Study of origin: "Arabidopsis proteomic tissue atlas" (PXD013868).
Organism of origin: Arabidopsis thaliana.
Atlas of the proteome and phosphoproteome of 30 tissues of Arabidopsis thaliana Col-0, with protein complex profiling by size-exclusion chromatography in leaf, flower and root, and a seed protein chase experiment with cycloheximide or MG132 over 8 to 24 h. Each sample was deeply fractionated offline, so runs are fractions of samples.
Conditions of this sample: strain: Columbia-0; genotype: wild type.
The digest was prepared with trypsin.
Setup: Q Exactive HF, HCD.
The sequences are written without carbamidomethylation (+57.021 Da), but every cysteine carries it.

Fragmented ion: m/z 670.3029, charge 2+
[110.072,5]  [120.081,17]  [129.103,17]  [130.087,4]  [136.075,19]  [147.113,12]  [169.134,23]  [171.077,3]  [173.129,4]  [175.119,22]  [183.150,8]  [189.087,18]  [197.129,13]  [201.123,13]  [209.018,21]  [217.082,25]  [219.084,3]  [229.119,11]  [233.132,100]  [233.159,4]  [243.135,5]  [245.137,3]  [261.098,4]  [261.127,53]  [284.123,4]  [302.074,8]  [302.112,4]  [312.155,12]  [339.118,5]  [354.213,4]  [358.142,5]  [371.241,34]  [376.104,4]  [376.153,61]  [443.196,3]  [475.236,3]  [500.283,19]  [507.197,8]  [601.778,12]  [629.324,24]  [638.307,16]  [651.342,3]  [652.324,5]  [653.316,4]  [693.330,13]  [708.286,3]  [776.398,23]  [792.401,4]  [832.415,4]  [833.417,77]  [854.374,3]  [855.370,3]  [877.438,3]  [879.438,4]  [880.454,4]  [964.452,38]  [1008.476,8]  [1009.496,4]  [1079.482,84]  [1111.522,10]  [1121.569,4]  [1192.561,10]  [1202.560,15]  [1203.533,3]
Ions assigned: 175.119 -> y1 +R | 371.241 -> y3 +PV | 500.283 -> y4 +E | 629.324 -> y5 +E | 776.398 -> y6 +F | 833.417 -> y7 +G | 964.452 -> y8 +M | 1079.482 -> y9 +D | 1192.561 -> y10 +L | 261.127 -> b2 +M[+15.9949]L | 376.153 -> b3 +D | 507.197 -> b4 +M | 354.213 -> y3-17 | 197.129 -> b2-64 | 312.155 -> b3-64 | 358.142 -> b3-18 | 443.196 -> b4-64 | 233.132 -> a2 | 638.307 -> prec-64^2 | 201.123 -> internal LD-28 | 229.119 -> internal LD | 120.081 -> F immonium
Peptide: M[+15.9949]LDMGFEEPVR (very high, 99%)
Mods: oxidation on M1
Elemental formula: C57H90N14O19S2
Monoisotopic mass: 1338.5948 Da
Precursor mass error: -2.7 ppm
Cleavages seen: 9 of 10
Precursor neutral mass: 1338.591 Da
Stretches of unproven order: P9-V10